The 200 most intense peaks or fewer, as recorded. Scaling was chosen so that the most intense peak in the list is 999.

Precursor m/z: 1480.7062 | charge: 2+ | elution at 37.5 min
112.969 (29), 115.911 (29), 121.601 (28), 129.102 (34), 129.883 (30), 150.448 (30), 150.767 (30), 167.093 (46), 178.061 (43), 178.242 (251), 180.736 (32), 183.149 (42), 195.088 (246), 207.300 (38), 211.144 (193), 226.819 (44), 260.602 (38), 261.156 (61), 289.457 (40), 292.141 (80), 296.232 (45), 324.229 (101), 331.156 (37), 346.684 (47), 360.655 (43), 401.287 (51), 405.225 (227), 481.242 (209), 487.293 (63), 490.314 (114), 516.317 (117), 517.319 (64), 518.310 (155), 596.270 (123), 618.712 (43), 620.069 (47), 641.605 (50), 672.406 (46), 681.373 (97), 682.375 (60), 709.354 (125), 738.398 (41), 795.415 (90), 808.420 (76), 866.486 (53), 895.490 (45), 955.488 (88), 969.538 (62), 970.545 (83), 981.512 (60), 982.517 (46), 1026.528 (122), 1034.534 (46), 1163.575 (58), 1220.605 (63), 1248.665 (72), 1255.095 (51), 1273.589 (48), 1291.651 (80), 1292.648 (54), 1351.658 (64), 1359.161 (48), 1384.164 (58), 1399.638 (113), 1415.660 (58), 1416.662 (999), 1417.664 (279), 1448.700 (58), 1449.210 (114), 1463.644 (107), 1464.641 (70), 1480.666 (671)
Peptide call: GHPLIYGGVSPGSM(+15.99)GQDAGHAFVIDGYNK, probability 0.99
Monoisotopic mass: 2959.3923 Da
Mass error: +1.9 ppm
Precursor neutral mass: 2959.398 Da
Order taken from the database: G1-H2, V9-S10, P11-D17, G26-Y27, N28-K29
Fragment matches: 129.102 y1-H2O+, 167.093 a2+, 195.088 b2+, 261.156 y2+, 292.141 b3+, 324.229 int PLI, 405.225 b4+, 481.242 y4+, 487.293 int PLIY, 490.314 a5+, 518.310 b5+, 596.270 y5+, 681.373 b6+, 682.375 b6+ iso1, 709.354 y6+, 738.398 b7+, 795.415 b8+, 808.420 y7+, 955.488 y8+, 981.512 b10+, 982.517 b10+ iso1, 1026.528 y9+, 1163.575 y10+, 1220.605 y11+, 1291.651 y12+, 1292.648 y12+ iso1, 1351.658 b14-H2O+, 1448.700 precursor-CH4SO++, 1449.210 precursor-CH4SO++ iso1

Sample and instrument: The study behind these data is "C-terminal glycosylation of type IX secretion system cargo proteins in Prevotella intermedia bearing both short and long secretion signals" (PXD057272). Species: Prevotella intermedia ATCC 25611 = DSM 20706. Conditions of this sample: strain: ATCC 25611; medium: brain-heart infusion and tryptic soy broth with hemin, vitamin K and cysteine; time: 24 h growth. Proteins were subjected to digestion with trypsin. What were the spectra measured on? Orbitrap Fusion Lumos.